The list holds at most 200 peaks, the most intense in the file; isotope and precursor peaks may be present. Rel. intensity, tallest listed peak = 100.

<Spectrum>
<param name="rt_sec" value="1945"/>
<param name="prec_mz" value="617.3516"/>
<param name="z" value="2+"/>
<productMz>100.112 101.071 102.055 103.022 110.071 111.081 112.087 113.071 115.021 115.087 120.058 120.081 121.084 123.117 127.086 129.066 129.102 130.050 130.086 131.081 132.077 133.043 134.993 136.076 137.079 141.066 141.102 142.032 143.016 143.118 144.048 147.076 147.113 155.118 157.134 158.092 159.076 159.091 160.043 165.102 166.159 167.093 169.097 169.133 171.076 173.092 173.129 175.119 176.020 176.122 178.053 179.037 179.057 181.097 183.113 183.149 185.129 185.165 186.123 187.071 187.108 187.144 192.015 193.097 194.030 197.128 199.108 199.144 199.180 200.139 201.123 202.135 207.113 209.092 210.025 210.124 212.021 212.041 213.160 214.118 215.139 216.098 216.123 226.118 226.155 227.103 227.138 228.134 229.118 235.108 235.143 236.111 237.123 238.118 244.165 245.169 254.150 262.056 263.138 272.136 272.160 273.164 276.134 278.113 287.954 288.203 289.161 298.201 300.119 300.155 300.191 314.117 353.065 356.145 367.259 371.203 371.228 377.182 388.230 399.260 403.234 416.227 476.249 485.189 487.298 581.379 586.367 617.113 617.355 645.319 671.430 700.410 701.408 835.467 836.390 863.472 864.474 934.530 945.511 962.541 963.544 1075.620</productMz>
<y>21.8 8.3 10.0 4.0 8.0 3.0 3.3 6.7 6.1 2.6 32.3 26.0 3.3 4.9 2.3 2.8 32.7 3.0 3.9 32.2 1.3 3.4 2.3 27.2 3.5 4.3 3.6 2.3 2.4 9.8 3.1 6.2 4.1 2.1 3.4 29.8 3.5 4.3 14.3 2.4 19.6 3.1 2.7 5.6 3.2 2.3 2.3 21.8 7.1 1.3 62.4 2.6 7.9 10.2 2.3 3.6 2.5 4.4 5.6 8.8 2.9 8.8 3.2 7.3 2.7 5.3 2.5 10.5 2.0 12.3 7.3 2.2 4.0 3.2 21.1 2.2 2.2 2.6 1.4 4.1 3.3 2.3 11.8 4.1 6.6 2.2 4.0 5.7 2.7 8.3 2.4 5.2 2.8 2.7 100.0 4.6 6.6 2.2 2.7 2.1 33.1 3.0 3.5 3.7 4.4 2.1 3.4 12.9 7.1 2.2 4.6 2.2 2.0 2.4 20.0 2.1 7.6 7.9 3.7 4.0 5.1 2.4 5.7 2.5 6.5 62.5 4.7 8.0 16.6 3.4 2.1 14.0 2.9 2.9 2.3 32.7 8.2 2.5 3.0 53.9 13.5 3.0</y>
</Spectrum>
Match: (cam)-TIVYNVVVNR (prob. 0.80)
Peak labels: a2 at 244.17; y8 at 962.54; b2 at 272.16; y7 at 863.47; a1 at 131.08; y1-17 at 158.09; imm. Y at 136.08; y1 at 175.12; y6 at 700.41; y8 isotope at 963.54; y7 isotope at 864.47; int. VYN at 377.18; b3 at 371.23; b2-18 at 254.15; y4 at 487.30; int. VYNV at 476.25; y5 at 586.37; a2 isotope at 245.17; y3 at 388.23; b1 at 159.08; imm. Y isotope at 137.08; y2 at 289.16; imm. R-17 at 112.09; b2 isotope at 273.16; y8-17 at 945.51; y9 at 1075.62; y6 isotope at 701.41; y3-17 at 371.20; y2-17 at 272.14; y1 isotope at 176.12

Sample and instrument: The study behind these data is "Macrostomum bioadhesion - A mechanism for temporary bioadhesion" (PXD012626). Sample: Macrostomum lignano. Recorded for this sample: strain: DV1; material: adhesive footprints. The digestion used trypsin. Note that the data were acquired on Q Exactive with HCD fragmentation.